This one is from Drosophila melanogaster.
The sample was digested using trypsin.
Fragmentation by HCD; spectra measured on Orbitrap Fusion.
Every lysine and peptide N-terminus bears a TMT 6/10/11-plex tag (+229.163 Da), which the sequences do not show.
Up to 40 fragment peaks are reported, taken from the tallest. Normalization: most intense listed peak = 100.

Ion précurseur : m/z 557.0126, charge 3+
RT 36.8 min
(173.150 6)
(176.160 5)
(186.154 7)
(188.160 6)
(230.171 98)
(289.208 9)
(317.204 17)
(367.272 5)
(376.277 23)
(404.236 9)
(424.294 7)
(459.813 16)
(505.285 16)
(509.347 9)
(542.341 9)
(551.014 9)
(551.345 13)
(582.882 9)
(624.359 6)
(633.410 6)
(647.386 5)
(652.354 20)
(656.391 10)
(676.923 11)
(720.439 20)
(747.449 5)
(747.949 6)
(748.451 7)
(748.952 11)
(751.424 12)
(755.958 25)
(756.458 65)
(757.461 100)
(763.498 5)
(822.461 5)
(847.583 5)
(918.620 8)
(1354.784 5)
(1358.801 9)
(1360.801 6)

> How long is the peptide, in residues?
The peptide is 9 residues long.

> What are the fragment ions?
tag ion = 230.171 | a1 = 289.208 | b1 = 317.204 | y2^2 = 367.272 | y1 = 376.277 | b2 = 404.236 | y3^2 = 424.294 | y4^2 = 459.813 | b3 = 505.285 | y5^2 = 509.347 | precursor-H2O^3 = 551.014 | precursor-NH3^3 = 551.345 | y6^2 = 582.882 | a4 = 624.359 | y7^2 = 633.410 | b8^2 = 647.386 | b4 = 652.354 | y8^2 = 676.923 | b5 = 751.424 | b6 = 822.461 | y3 = 847.583 | y4 = 918.620

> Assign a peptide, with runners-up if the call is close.
SSTFVANKK
Estimated confidence: high

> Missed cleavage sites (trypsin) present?
n = 1; after K8.

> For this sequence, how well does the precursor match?
The calculated m/z equals 557.0132; accordingly, the error equals -1.1 ppm.